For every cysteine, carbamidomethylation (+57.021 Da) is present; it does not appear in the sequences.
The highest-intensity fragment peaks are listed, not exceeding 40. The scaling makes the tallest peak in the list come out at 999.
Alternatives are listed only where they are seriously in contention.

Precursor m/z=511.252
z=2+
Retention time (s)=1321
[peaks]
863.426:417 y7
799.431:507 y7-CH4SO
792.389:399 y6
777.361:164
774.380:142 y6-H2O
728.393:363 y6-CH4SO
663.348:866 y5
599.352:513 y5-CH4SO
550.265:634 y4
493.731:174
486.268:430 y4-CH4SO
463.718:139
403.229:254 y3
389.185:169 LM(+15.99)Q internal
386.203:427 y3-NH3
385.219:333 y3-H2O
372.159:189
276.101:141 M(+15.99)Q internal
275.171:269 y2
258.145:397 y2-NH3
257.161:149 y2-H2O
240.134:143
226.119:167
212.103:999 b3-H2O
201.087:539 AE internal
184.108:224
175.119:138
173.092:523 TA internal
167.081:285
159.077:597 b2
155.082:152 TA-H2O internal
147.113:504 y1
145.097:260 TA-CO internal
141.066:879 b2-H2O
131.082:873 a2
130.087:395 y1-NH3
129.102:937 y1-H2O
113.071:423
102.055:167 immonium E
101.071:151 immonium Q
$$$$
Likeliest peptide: GTAELM(+15.99)QQK (confidence 99%)
Modified residues: oxidation on M6; Calculated monoisotopic mass: 1020.4910 Da; Bonds covered: 7 of 8; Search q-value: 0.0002; Protein's organism: Homo sapiens; Measured neutral mass: 1020.489 Da; Residues whose order the peaks leave open: G1-T2

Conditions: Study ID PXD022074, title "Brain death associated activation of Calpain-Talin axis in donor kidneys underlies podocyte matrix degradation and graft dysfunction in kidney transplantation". Sample species: Homo sapiens. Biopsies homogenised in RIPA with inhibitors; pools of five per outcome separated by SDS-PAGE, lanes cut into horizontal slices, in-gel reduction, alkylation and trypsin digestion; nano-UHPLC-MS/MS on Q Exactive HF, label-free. Recorded for this sample: run type: fraction series; material: kidney cortex biopsy, pooled; fraction: gel slice 14. Proteins were cut into peptides with trypsin. The measurements were made on Q Exactive HF.